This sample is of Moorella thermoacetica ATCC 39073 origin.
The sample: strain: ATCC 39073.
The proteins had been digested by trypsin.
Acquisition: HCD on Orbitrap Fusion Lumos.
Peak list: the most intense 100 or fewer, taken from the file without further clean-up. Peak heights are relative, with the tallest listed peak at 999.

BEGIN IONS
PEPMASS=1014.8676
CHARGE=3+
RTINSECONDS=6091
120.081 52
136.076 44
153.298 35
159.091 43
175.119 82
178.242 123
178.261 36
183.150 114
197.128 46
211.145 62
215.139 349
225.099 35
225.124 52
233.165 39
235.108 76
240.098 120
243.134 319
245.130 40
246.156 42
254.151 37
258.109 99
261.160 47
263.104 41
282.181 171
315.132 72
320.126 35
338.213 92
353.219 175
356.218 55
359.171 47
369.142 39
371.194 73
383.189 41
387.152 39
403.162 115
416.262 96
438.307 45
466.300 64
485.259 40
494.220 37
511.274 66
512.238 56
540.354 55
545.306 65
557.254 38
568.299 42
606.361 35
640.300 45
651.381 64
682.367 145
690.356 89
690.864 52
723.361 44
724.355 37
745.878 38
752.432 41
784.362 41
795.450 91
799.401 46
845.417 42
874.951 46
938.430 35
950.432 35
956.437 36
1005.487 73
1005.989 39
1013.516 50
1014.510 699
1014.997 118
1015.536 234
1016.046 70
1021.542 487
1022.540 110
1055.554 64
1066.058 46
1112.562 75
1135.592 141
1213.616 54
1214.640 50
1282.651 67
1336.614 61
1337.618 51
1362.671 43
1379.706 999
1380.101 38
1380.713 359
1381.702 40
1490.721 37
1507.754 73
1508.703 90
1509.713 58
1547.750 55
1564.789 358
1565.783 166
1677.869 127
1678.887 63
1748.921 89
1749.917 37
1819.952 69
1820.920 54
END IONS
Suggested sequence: EILEQEGLTPIAALGQPFNPELHEAVAR [very strong, 99%]
PTMs: none; Elemental formula: C136H216N36O43; Explained intensity: 64%; Backbone bonds with an ion: 19 of 27; Observed mass: 3041.581 Da
Marked peaks: 1379.706 y_12, 1021.542 y_9, 1380.713 y_12 iso1, 1564.789 y_14, 215.139 a_2, 243.134 b_2, 353.219 internal-PIAA, 282.181 internal-PIA, 1565.783 y_14 iso1, 682.367 y_6, 1135.592 y_10, 1677.869 y_15, 240.098 internal-EQ-H2O, 183.150 internal-PI-CO, 1022.540 y_9 iso1, 258.109 internal-EQ, 416.262 y_4, 338.213 b_3-H2O, 795.450 y_7, 1748.921 y_16, 690.356 y_12++, 175.119 y_1, 1507.754 y_13, 371.194 internal-LEQ, 315.132 internal-QEG, 1819.952 y_17, 1282.651 y_11, 511.274 y_9++, 545.306 y_5, 466.300 internal-PIAAL, 211.145 internal-PI, 356.218 b_3, 1547.750 y_14-NH3, 225.124 b_2-H2O, 690.864 y_12++ iso1, 120.081 F immonium, 359.171 internal-PFN, 1066.058 y_20++, 874.951 y_16++, 1362.671 y_12-NH3, 568.299 y_10++, 246.156 y_2, 245.130 internal-PF, 485.259 b_4, 369.142 internal-EQE-H2O, 387.152 internal-EQE, 745.878 y_13-NH3++, 1749.917 y_16 iso1, 724.355 b_6-H2O, 1490.721 y_13-NH3